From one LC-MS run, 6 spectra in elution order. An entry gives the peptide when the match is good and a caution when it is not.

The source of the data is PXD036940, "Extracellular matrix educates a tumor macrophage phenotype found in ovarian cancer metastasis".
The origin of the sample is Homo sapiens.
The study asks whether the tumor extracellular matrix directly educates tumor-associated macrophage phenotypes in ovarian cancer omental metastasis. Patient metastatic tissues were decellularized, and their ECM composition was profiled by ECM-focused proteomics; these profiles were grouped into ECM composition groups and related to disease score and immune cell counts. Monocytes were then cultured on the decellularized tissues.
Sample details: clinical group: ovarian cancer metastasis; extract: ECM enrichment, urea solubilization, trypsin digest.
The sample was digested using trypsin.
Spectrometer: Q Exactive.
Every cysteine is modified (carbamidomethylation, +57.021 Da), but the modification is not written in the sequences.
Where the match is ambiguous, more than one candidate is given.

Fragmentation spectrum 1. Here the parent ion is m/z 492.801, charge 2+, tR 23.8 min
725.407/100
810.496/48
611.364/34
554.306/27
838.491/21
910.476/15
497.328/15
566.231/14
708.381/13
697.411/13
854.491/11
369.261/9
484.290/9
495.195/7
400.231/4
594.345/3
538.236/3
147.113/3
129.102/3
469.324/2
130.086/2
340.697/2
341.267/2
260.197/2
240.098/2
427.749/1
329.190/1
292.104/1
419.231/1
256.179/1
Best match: RVIQNNLK
Posterior probability: 99%
Runners-up: none close
PTMs: none
Share of listed intensity explained: 70%
Backbone bonds with an ion: 5 of 7
Protein's organism: Homo sapiens
Peak identities:
mz,ion
725.41,b6
810.50,a7
611.36,b5
838.49,b7
708.38,b6-17
697.41,a6
369.26,b3
484.29,prec-17^2
147.11,y1
129.10,y1-18
130.09,y1-17
341.27,a3
260.20,y2
256.18,b2

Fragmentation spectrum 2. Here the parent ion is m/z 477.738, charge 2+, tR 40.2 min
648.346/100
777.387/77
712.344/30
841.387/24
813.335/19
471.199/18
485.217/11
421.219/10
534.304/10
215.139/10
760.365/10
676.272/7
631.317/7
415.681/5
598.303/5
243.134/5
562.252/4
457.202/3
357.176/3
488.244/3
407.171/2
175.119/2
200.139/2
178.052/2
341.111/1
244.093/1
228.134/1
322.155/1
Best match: IENIYM[Oxidation]R
Posterior probability: 99%
Runners-up: none close
PTMs: oxidation on M6
Share of listed intensity explained: 77%
Backbone bonds with an ion: 6 of 6
Protein's organism: Homo sapiens
Peak identities:
mz,ion
648.35,y5-64
777.39,y6-64
712.34,y5
841.39,y6
485.22,y3
421.22,y3-64
534.30,y4-64
215.14,a2
598.30,y4
243.13,b2
357.18,b3
175.12,y1
322.16,y2

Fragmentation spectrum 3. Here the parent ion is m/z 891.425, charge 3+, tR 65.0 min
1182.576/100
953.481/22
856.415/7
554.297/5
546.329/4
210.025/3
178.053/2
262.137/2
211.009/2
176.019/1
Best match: not identified

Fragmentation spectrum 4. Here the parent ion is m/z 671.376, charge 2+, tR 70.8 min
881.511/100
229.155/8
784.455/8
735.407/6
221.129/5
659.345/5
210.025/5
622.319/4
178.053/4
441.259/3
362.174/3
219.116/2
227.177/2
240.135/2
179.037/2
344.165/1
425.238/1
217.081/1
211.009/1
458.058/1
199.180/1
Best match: LTM[Oxidation]VPPNIAELK
Posterior probability: 90%
Runners-up: none close
PTMs: oxidation on M3
Share of listed intensity explained: 72%
Backbone bonds with an ion: 3 of 11
Protein's organism: Homo sapiens
Peak identities:
mz,ion
881.51,y8
784.46,y7
622.32,internal PPNIAE
441.26,y8^2
362.17,b3
344.17,b3-18

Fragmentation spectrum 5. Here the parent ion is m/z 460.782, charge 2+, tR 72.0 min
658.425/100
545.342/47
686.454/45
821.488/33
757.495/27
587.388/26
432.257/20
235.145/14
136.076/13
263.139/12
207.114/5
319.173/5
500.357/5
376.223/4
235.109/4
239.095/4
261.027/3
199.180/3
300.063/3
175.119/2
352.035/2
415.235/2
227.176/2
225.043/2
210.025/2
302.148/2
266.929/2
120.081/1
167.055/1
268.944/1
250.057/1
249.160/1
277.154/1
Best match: VYLLIGSR
Posterior probability: 99%
Runners-up: none close
PTMs: none
Share of listed intensity explained: 66%
Backbone bonds with an ion: 6 of 7
Protein's organism: Homo sapiens
Peak identities:
mz,ion
658.43,y6
545.34,y5
821.49,y7
432.26,y4
235.15,a2
136.08,imm. Y
263.14,b2
319.17,y3
376.22,b3
199.18,internal LL-28
175.12,y1
415.24,y4-17
227.18,internal LL
302.15,y3-17
249.16,internal YL-28
277.15,internal YL

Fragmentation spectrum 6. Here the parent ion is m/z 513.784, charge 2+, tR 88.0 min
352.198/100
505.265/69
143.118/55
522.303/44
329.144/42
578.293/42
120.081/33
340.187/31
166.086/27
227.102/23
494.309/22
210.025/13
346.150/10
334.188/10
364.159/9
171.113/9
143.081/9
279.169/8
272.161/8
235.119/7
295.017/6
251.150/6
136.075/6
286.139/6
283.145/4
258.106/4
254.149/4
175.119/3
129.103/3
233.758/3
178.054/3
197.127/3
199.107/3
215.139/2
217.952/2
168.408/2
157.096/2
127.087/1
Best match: unassigned